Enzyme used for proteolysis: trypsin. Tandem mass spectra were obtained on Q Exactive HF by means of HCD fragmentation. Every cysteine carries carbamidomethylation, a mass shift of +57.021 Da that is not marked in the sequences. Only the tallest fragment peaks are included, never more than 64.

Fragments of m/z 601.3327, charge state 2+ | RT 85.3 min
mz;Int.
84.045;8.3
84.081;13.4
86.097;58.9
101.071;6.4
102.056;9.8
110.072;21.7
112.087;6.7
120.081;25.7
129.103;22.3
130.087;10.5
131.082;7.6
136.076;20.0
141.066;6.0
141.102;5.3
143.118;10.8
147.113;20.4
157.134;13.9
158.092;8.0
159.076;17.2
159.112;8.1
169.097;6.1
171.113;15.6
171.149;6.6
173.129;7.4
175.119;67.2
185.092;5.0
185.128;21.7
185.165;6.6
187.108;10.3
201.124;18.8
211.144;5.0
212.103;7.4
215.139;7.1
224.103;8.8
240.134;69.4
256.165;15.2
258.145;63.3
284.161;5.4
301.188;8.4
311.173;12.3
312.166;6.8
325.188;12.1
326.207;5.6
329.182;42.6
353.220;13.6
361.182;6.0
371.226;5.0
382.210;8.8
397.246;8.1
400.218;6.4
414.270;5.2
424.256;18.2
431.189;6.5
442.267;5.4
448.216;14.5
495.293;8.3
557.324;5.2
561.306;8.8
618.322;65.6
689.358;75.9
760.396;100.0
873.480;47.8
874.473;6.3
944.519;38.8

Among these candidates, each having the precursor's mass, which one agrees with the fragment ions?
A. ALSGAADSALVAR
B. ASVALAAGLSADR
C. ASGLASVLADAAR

ASVALAAGLSADR, candidate B. Ion matches (b and y): 5 for A, 13 for B and 5 for C.

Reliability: almost certain, 99%
Annotation: [(760.396, "y8+"), (689.358, "y7+"), (240.134, "b3-H2O+"), (175.119, "y1+"), (618.322, "y6+"), (258.145, "b3+"), (86.097, "Imm-L/I"), (873.480, "y9+"), (329.182, "b4+"), (944.519, "y10+"), (185.128, "internal AL"), (201.124, "internal LS"), (424.256, "b5-H2O+"), (159.076, "b2+"), (171.113, "internal VA"), (256.165, "internal ALA"), (448.216, "y4+"), (157.134, "internal AL-CO"), (311.173, "b4-H2O+"), (143.118, "internal VA-CO"), (187.108, "internal SV"), (561.306, "y5+"), (301.188, "a4+"), (495.293, "b6-H2O+"), (159.112, "internal SV-CO"), (158.092, "y1-NH3+"), (131.082, "a2+"), (173.129, "internal LS-CO"), (112.087, "Imm-R-NH3"), (431.189, "y4-NH3+"), (169.097, "internal SV-H2O"), (141.066, "b2-H2O+"), (361.182, "y3+"), (442.267, "b5+"), (414.270, "a5+")]